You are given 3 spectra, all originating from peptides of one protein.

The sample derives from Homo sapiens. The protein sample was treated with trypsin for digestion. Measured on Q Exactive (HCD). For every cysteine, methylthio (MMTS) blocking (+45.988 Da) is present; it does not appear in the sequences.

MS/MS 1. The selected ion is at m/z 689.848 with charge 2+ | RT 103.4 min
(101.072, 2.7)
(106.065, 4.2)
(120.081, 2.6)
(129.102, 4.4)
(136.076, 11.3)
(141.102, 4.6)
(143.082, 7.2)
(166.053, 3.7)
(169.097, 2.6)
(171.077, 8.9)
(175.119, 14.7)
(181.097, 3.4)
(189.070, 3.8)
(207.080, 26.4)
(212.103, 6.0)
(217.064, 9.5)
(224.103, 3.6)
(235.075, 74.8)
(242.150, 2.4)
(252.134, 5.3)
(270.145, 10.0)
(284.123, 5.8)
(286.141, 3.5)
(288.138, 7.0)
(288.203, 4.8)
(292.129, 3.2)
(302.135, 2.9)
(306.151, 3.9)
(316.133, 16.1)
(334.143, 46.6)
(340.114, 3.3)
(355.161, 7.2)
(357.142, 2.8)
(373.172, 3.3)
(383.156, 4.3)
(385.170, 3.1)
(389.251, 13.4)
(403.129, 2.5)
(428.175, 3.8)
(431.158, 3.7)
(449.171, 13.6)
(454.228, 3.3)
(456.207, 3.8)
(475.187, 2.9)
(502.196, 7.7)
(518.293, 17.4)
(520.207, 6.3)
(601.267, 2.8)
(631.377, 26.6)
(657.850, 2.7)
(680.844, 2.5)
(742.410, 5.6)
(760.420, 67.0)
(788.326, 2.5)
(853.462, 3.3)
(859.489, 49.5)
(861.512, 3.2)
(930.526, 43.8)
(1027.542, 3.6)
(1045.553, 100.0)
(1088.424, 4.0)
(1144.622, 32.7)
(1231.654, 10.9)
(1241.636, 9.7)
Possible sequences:
  M(+15.99)SVDAVEIETLR, 99%
Peak assignments:
m/z 1045.553: y(9)
m/z 235.075: b(2)
m/z 760.420: y(6)
m/z 859.489: y(7)
m/z 334.143: b(3)
m/z 930.526: y(8)
m/z 1144.622: y(10)
m/z 631.377: y(5)
m/z 207.080: a(2)
m/z 518.293: y(4)
m/z 316.133: b(3)-H2O
m/z 175.119: y(1)
m/z 449.171: b(4)
m/z 389.251: y(3)
m/z 1231.654: y(11)
m/z 270.145: b(3)-CH4SO
m/z 217.064: b(2)-H2O
m/z 171.077: b(2)-CH4SO
m/z 502.196: b(5)-H2O
m/z 520.207: b(5)
m/z 284.123: internal SVD-H2O
m/z 742.410: y(6)-H2O
m/z 288.203: y(2)
m/z 306.151: a(3)
m/z 456.207: b(5)-CH4SO
m/z 431.158: b(4)-H2O
m/z 1027.542: y(9)-H2O
m/z 286.141: internal VDA
m/z 373.172: internal SVDA
m/z 385.170: b(4)-CH4SO
m/z 302.135: internal SVD
m/z 601.267: b(6)-H2O
m/z 657.850: precursor-CH4SO^2
m/z 680.844: precursor-H2O^2

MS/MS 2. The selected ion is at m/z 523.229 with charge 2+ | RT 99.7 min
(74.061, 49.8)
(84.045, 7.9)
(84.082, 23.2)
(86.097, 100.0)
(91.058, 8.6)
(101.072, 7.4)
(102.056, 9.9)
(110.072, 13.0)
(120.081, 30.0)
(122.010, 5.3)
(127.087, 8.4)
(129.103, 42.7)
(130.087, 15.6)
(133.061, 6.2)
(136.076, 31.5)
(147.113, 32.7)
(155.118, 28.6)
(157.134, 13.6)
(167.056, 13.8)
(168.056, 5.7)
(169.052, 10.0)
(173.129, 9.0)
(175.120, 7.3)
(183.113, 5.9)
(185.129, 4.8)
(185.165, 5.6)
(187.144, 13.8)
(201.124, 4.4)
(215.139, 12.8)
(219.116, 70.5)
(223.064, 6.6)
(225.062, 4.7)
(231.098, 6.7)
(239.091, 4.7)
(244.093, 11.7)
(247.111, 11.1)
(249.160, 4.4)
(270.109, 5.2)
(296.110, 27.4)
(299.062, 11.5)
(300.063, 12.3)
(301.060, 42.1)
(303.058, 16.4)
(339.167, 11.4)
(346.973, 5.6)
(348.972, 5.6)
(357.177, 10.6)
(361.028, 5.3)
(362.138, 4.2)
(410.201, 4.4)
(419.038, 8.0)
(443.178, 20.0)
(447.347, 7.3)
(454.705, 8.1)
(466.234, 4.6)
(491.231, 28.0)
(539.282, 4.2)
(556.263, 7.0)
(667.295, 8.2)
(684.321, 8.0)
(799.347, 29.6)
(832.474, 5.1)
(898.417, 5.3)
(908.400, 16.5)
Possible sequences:
  M(+15.99)VDQLFCK, 99%
Peak assignments:
m/z 86.097: immonium L/I
m/z 219.116: a(2)
m/z 129.103: y(1)-H2O
m/z 147.113: y(1)
m/z 120.081: immonium F
m/z 799.347: y(6)
m/z 491.231: precursor-CH4SO^2
m/z 296.110: y(2)
m/z 84.082: immonium K-NH3
m/z 443.178: y(3)
m/z 130.087: y(1)-NH3
m/z 247.111: b(2)
m/z 357.177: internal DQL
m/z 667.295: y(5)-NH3
m/z 684.321: y(5)
m/z 84.045: immonium Q-NH3
m/z 101.072: immonium Q
m/z 556.263: y(4)
m/z 183.113: b(2)-CH4SO
m/z 898.417: y(7)
m/z 362.138: b(3)
m/z 539.282: b(5)-CH4SO

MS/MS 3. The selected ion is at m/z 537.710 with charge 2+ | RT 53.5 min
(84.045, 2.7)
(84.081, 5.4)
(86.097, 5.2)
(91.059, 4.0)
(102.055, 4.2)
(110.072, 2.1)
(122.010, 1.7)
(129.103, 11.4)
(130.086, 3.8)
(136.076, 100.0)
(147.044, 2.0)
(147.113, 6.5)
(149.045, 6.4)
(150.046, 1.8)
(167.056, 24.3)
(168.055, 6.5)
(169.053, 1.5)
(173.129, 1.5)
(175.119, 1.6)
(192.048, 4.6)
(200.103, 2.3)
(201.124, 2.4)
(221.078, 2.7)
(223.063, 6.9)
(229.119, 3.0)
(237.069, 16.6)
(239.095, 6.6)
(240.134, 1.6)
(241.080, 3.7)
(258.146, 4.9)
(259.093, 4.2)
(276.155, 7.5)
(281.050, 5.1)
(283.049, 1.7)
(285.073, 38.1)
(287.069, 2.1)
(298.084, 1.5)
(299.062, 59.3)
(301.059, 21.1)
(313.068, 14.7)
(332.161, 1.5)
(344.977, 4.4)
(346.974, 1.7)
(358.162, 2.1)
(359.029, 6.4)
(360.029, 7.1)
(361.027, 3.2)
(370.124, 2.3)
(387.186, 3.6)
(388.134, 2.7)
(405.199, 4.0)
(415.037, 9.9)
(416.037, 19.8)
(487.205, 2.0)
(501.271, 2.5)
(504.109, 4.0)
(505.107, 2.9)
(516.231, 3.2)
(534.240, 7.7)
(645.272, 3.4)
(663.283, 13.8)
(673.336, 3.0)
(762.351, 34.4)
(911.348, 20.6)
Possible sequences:
  YCVEEEEK, 99%
Peak assignments:
m/z 136.076: immonium Y
m/z 285.073: a(2)
m/z 762.351: y(6)
m/z 911.348: y(7)
m/z 313.068: b(2)
m/z 663.283: y(5)
m/z 129.103: y(1)-H2O
m/z 534.240: y(4)
m/z 276.155: y(2)
m/z 147.113: y(1)
m/z 84.081: immonium K-NH3
m/z 258.146: y(2)-H2O
m/z 259.093: internal EE
m/z 102.055: immonium E
m/z 405.199: y(3)
m/z 130.086: y(1)-NH3
m/z 241.080: internal EE-H2O
m/z 387.186: y(3)-H2O
m/z 645.272: y(5)-H2O
m/z 516.231: y(4)-H2O
m/z 229.119: internal VE
m/z 388.134: internal EEE
m/z 84.045: immonium E-H2O
m/z 201.124: internal VE-CO
m/z 370.124: internal EEE-H2O
m/z 358.162: internal VEE
m/z 487.205: internal VEEE

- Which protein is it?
  General transcription factor II-I (GTF2I, P78347).

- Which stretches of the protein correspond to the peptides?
  YCVEEEEK (79-86), MSVDAVEIETLR (102-113), MVDQLFCK (469-476).

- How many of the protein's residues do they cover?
  3% coverage, from 28 of 998 residues.